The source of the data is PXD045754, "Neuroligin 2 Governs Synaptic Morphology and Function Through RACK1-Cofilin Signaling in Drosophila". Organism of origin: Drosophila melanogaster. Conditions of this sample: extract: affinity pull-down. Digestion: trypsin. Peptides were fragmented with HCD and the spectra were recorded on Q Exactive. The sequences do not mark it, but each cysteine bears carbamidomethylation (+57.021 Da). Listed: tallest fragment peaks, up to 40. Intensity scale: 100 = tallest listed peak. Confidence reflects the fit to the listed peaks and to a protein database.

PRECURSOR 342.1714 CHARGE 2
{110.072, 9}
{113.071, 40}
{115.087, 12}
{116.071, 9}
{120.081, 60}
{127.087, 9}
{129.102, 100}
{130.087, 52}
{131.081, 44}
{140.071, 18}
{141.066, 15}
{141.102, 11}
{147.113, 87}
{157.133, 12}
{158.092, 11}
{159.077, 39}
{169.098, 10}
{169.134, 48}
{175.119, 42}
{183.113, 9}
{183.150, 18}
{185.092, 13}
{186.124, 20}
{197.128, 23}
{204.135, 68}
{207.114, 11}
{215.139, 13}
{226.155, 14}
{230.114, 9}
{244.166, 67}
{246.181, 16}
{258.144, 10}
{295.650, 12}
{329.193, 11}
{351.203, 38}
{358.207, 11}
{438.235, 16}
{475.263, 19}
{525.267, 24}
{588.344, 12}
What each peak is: 147.113 = y1+ +K; 204.135 = y2+ +G; 351.203 = y3+ +F; 438.235 = y4+ +S; 525.267 = y5+ +S; 159.077 = b2+ +GT; 129.102 = y1-H2O+; 130.087 = y1-NH3+; 186.124 = y2-H2O+; 141.066 = b2-H2O+; 131.081 = a2+; 120.081 = F immonium
Possible identities:
- GTSSFGK, confident, 98%
Elemental formula: C29H46N8O11; Theoretical neutral mass: 682.3286 Da; Share of listed intensity explained: 53%; Bonds covered: 5 of 6; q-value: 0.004; Protein: Large ribosomal subunit protein eL37A (RpL37-1, Q9VXX8); Residues: 4-10; Organism: Drosophila melanogaster